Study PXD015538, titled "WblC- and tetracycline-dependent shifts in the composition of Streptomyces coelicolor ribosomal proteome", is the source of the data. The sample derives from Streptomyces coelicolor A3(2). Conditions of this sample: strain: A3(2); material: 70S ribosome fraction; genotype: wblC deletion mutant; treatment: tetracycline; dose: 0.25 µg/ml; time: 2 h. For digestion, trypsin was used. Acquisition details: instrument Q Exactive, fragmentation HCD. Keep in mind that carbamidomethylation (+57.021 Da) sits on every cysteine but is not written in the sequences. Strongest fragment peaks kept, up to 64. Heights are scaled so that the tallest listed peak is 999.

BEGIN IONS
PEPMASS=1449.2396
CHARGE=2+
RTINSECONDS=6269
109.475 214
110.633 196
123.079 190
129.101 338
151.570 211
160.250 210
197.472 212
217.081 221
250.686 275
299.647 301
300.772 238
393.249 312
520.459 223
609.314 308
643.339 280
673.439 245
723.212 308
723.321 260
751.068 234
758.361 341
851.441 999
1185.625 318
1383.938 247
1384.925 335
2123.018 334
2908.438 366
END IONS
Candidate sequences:
1. AKLSQDDLLAQFEEMTLIELSEFVK	0.60
Annotated peaks:
129.101: y1-18
393.249: y3
609.314: y5
643.339: b6
758.361: b7
851.441: y7